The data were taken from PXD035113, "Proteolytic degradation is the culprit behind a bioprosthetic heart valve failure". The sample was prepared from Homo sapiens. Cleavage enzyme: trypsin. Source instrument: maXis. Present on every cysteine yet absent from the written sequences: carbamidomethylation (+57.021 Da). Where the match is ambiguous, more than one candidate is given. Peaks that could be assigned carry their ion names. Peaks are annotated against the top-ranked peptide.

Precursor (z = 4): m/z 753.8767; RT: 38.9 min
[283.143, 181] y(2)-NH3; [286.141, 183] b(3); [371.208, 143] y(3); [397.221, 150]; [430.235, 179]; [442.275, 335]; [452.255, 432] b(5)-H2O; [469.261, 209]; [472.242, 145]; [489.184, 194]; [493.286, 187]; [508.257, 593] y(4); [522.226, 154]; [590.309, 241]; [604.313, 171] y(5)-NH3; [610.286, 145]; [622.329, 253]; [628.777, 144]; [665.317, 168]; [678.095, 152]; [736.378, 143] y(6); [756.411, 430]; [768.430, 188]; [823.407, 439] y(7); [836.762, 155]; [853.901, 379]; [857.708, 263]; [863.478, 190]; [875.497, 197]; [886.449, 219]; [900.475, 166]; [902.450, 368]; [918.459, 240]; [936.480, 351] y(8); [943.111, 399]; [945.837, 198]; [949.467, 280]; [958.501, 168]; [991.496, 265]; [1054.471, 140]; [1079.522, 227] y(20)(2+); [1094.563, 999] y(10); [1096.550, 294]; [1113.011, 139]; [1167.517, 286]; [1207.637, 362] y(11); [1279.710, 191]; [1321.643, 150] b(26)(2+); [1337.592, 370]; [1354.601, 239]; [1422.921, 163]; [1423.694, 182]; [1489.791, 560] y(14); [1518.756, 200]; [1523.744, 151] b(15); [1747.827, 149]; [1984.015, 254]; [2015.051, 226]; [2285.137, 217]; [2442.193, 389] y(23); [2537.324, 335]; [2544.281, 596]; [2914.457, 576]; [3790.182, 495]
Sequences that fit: {"VADALTNAVAHVDDMPNALSALSDLHAH(ox)K": "35%", "VADALTNAVAHVDDMPNALSALSDLH(ox)AHK": "5%"}
Precursor neutral mass: 3011.478 Da